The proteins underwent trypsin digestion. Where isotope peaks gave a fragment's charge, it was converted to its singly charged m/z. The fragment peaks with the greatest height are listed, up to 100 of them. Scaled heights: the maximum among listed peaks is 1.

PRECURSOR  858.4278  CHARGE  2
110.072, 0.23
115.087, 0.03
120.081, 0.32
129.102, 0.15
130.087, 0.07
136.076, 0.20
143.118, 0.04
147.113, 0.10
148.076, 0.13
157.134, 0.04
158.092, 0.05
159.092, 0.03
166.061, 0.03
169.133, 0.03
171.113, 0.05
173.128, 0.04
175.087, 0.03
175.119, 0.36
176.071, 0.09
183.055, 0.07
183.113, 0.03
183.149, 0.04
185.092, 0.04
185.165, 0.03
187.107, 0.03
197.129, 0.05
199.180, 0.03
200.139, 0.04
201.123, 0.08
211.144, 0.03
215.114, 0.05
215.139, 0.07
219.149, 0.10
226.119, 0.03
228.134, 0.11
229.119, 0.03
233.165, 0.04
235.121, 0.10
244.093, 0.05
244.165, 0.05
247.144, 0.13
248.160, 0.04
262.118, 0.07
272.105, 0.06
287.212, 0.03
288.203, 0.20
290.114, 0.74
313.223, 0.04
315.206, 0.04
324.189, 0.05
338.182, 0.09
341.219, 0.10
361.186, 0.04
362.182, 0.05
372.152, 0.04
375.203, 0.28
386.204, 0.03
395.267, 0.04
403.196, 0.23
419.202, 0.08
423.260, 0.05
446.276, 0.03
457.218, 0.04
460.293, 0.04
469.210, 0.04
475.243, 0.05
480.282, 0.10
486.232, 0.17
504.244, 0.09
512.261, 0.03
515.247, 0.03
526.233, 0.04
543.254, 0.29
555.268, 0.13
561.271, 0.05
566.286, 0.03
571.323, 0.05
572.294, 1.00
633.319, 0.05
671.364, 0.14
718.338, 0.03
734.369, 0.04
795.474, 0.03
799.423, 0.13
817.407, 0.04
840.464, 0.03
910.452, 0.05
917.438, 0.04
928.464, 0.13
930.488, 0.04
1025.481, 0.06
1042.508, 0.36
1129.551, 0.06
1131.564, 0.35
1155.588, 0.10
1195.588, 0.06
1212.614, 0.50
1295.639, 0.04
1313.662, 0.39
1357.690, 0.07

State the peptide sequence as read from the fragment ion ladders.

The neutral mass of the precursor (m/z 858.4278, 2+) is 1714.841 Da.

y ladder, starting at 19.018 for water plus a proton, read from the C-terminus:
y1 175.119: +156.101 = R
y2 338.182: +163.063 = Y
y3 475.243: +137.061 = H
y4 572.294: +97.051 = P
y5 671.364: +99.070 = V
y6 799.423: +128.059 = Q
y7 928.464: +129.041 = E
y8 1042.508: +114.044 = N
y9 1155.588: +113.080 = L/I
y10 1212.614: +57.026 = G
y11 1313.662: +101.048 = T
Step from the final y ion to the whole peptide (MH+): 402.19 = a gap that this step does not resolve

Here is the b series, read from the N-terminus and starting from a proton (1.007):
b1 176.071: +175.064 = F with the terminal +27.99
b2 290.114: +114.043 = N
b3 403.196: +113.082 = L/I
b4 504.244: +101.048 = T
b5 561.271: +57.027 = G
b? 917.438: +356.167 = a gap that this step does not resolve

For the matched peptide, [Formyl]-FNLTGLNEQVPHYR, the calculated mass is 1714.843 Da. The masses do not tell L from I, so that choice is not read from the ladders.

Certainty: 90%
Peak labels: 110.072 is immonium H | 120.081 is immonium F | 136.076 is immonium Y | 143.118 is internal-GL-CO | 148.076 is a1 | 158.092 is y1-NH3 | 169.133 is internal-VP-CO | 171.113 is internal-GL | 175.119 is y1 | 176.071 is b1 | 197.129 is internal-VP | 200.139 is internal-NL-CO | 215.139 is internal-LT | 228.134 is internal-NL | 235.121 is internal-PH | 244.093 is internal-NE | 262.118 is a2 | 272.105 is b2-H2O | 290.114 is b2 | 338.182 is y2 | 372.152 is internal-NEQ | 375.203 is a3 | 386.204 is internal-NLTG | 403.196 is b3 | 475.243 is y3 | 486.232 is b4-H2O | 504.244 is b4 | 543.254 is b5-H2O | 555.268 is y4-NH3 | 561.271 is b5 | 572.294 is y4 | 671.364 is y5 | 799.423 is y6 | 910.452 is y7-H2O | 917.438 is b8 | 928.464 is y7 | 1025.481 is y8-NH3 | 1042.508 is y8 | 1155.588 is y9 | 1195.588 is y10-NH3 | 1212.614 is y10 | 1295.639 is y11-H2O | 1313.662 is y11